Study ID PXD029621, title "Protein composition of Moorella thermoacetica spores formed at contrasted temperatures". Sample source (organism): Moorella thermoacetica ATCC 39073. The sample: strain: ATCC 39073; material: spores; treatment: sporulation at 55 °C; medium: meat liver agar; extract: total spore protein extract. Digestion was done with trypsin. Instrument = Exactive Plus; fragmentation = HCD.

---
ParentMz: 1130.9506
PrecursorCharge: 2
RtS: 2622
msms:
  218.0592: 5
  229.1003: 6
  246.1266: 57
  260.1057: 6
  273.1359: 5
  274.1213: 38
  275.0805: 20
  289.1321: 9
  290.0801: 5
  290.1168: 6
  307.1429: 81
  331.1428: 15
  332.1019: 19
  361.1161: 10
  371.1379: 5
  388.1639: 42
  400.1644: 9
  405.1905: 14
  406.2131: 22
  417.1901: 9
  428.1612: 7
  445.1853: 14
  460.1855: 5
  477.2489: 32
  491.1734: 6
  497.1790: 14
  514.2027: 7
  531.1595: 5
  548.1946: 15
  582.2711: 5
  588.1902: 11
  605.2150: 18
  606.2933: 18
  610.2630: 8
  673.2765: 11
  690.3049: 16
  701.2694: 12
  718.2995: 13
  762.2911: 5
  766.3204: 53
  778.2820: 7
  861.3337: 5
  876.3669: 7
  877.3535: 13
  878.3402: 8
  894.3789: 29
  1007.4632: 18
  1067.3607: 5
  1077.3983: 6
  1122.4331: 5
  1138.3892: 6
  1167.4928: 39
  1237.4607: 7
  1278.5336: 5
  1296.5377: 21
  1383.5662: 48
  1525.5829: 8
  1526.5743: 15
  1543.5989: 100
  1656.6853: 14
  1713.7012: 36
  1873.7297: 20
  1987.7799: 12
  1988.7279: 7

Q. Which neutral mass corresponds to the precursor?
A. Mass (neutral) 2259.887 Da, computed as (m/z − 1.00728) × 2.

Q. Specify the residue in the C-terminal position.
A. K = lysine.

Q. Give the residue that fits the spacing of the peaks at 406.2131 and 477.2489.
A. A gap of 71.0358 fits alanine (A), residue mass 71.0371.

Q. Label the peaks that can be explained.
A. 218.06 (int(C(cam)G)) | 246.13 (a2) | 260.11 (int(VC(cam))) | 274.12 (b2) | 275.08 (int(NC(cam))) | 289.13 (y2-H2O) | 290.08 (int(EC(cam))) | 290.12 (y2-NH3) | 307.14 (y2) | 331.14 (int(C(cam)GI)) | 332.10 (int(NC(cam)G)) | 361.12 (int(C(cam)EA)) | 371.14 (b3-NH3) | 388.16 (b3) | 406.21 (y3) | 445.19 (int(LNC(cam)G)) | 460.19 (int(C(cam)EAV)) | 477.25 (y4) | 491.17 (int(C(cam)GIC(cam))) | 548.19 (b4) | 588.19 (b5-NH3) | 605.22 (b5) | 606.29 (y5) | 690.30 (a6) | 701.27 (b6-NH3) | 718.30 (b6) | 766.32 (y6) | 876.37 (y7-H2O) | 877.35 (y7-NH3) | 894.38 (y7) | 1007.46 (y8) | 1122.43 (prec-NH3++) | 1167.49 (y9) | 1278.53 (y10-H2O) | 1296.54 (y10) | 1383.57 (y11) | 1525.58 (y12-H2O) | 1526.57 (y12-NH3) | 1543.60 (y12) | 1656.69 (y13) | 1713.70 (y14) | 1873.73 (y15) | 1987.78 (y16)

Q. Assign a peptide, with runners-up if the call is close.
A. C(cam)LNC(cam)GIC(cam)SEC(cam)LQC(cam)EAVC(cam)K 0.99

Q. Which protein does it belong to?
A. 4Fe-4S ferredoxin, iron-sulfur binding protein (Moth_1194, Q2RJ81), residues 627 to 644; it is shared, with other genes numbering 2.

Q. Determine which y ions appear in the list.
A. y2, y3, y4, y5, y6, y7, y8, y9, y10, y11, y12, y13, y14, y15 and y16.

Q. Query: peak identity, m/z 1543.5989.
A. You are looking at y12 at m/z 1543.5989, which corresponds to the last 12 residues (CSECLQCEAVCK), charge 1+.